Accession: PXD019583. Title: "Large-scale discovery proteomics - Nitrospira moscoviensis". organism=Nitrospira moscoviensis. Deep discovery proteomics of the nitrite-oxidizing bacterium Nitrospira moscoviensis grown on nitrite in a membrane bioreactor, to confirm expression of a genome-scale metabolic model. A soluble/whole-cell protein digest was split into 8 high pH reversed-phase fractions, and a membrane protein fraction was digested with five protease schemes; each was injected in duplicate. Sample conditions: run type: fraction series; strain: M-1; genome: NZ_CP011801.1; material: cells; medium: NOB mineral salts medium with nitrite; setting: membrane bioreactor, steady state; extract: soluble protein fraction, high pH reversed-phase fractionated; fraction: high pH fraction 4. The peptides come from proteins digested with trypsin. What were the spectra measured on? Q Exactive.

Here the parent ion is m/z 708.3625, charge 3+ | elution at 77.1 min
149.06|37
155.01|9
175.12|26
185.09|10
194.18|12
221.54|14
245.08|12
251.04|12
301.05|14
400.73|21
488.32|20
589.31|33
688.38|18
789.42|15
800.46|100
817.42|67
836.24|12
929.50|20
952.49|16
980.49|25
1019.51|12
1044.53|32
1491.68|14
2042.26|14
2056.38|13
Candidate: GRLFDVEYVDEPSQSLIR
Match probability: 0.99
Chemical formula: C94H147N25O31 | Monoisotopic mass: 2122.0695 Da | Mass error: -1.8 ppm | Bonds covered: 9 of 17 | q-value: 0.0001 | Source protein: Glutathionylspermidine synthase pre-ATP-grasp-like domain-containing protein (NITMOv2_4077, A0A0K2GHR0) | Protein positions: 423-440 | Species: Nitrospira moscoviensis | Order not fixed by the main ion series: G1-D5, P12-Q14, S15-I17
Assignments: 800.46 (y7), 817.42 (b7), 589.31 (b5), 1044.53 (y9), 175.12 (y1), 980.49 (b8), 400.73 (y7++), 488.32 (y4), 929.50 (y8), 688.38 (b6), 952.49 (a8), 789.42 (a7), 245.08 (int(DE)), 185.09 (int(PS))